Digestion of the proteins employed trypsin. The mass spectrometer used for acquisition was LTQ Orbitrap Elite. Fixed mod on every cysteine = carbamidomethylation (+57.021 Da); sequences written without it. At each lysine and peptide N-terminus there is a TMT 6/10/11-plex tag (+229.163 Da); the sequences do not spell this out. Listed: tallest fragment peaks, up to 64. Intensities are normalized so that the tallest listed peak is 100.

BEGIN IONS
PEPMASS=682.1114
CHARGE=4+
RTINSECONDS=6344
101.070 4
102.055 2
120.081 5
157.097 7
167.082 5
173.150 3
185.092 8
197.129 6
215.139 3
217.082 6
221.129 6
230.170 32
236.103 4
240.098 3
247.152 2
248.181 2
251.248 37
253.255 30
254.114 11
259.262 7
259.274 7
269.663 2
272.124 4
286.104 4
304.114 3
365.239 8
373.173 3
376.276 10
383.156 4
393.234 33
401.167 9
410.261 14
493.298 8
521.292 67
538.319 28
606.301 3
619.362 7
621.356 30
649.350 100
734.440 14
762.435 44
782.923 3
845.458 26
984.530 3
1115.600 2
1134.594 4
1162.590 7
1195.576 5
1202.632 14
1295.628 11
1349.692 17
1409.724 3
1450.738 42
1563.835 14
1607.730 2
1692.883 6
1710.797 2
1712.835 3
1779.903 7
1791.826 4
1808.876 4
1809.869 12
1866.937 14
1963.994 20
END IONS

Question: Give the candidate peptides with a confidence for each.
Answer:
- YQQLPSSEITFSNRPENEK [99%]

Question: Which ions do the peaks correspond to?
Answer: 101.070 -> immonium Q, 102.055 -> immonium E, 120.081 -> immonium F, 157.097 -> internal PS-CO, 167.082 -> internal PS-H2O, 185.092 -> internal PS, 197.129 -> internal IT-H2O, 215.139 -> internal IT, 217.082 -> internal SE, 230.170 -> intact tag, 254.114 -> internal PSS-H2O, 272.124 -> internal PSS, 286.104 -> internal SSE-H2O, 304.114 -> internal SSE, 365.239 -> a1, 376.276 -> y1, 393.234 -> b1, 401.167 -> internal PSSE, 493.298 -> a2, 521.292 -> b2, 619.362 -> y3, 621.356 -> a3, 649.350 -> b3, 734.440 -> a4, 762.435 -> b4, 845.458 -> y5, 984.530 -> y6-NH3, 1115.600 -> y7, 1134.594 -> a8, 1162.590 -> b8, 1202.632 -> y8, 1349.692 -> y9, 1450.738 -> y10, 1563.835 -> y11, 1692.883 -> y12, 1779.903 -> y13, 1866.937 -> y14, 1963.994 -> y15